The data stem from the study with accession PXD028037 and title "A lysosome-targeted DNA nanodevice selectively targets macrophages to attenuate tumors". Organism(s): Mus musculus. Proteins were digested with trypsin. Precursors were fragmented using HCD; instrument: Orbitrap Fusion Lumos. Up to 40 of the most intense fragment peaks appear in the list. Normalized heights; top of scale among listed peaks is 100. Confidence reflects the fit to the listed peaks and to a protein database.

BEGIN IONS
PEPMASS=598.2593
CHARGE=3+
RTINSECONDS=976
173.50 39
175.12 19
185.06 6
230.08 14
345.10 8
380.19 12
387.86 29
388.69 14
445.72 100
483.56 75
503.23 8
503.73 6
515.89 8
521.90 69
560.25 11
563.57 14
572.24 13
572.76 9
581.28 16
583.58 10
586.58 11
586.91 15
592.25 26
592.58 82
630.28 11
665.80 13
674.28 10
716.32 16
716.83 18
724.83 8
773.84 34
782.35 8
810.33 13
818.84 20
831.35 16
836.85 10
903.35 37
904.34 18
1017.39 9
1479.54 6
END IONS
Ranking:
* NDDTADRDNPSTC[+57.0215]RR (confidence 0.99)
Modified residues: carbamidomethylation on C13 | Elemental formula: C66H109N27O30S | Calculated monoisotopic mass: 1791.7554 Da | Error: +0.4 ppm | Share of listed intensity explained: 72% | Protein: UDP-N-acetylhexosamine pyrophosphorylase-like protein 1 (Uap1l1, Q3TW96) | Protein positions: 411-425 | Species: Mus musculus | Stretches of unproven order: N1-D2, T4-D6, P10-R14
Ions assigned: 175.12 (y1), 388.69 (y6++), 445.72 (y7++), 503.23 (y8++), 581.28 (y9++), 724.83 (y12++), 483.56 (y12+++), 782.35 (y13++), 521.90 (y13+++), 230.08 (b2), 345.10 (b3), 903.35 (b8), 1017.39 (b9), 380.19 (y6-NH3++), 572.76 (y9-NH3++), 630.28 (y10-NH3++), 665.80 (y11-NH3++), 716.32 (y12-NH3++), 773.84 (y13-NH3++), 831.35 (y14-NH3++), 592.25 (precursor-H2O+++), 592.58 (precursor-NH3+++), 716.83 (y12-NH3++ iso1)